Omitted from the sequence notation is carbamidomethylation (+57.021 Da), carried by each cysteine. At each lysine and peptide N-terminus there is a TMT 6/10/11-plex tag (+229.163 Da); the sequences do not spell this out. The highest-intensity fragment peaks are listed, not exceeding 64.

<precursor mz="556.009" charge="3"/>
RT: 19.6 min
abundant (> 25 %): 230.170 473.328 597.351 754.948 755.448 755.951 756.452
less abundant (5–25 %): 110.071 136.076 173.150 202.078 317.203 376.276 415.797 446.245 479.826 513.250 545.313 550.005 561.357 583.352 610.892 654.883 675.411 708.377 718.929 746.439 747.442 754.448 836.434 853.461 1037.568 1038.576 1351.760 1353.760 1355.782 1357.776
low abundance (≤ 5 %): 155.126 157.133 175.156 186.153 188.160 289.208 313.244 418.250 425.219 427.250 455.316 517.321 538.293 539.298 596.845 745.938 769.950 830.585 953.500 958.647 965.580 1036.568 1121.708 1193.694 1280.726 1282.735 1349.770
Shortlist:
  SEVYQKPK: 99%
Modifications: only the fixed ones
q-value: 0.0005
Precursor neutral mass: 1665.005 Da
Residues whose order the peaks leave open: none
Annotation:
* 136.076 = Y immonium
* 230.170 = whole tag
* 289.208 = a1
* 317.203 = b1
* 376.276 = y1
* 415.797 = y3 2+
* 418.250 = a2
* 446.245 = b2
* 455.316 = y2-H2O
* 473.328 = y2
* 479.826 = y4 2+
* 517.321 = a3
* 545.313 = b3
* 550.005 = precursor-H2O 3+
* 561.357 = y5 2+
* 597.351 = b6 2+
* 610.892 = y6 2+
* 675.411 = y7 2+
* 708.377 = b4
* 746.439 = YQKP internal
* 830.585 = y3
* 836.434 = b5
* 958.647 = y4
* 1121.708 = y5
* 1193.694 = b6

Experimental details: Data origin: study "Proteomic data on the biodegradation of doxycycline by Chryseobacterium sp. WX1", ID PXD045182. The sample material stems from Chryseobacterium sp. P567. Conditions of this sample: strain: WX1; material: cells; time: 24 h; medium: doxycycline degradation medium. Digestion protease: trypsin. Spectra from Orbitrap Exploris 480, fragmentation method HCD.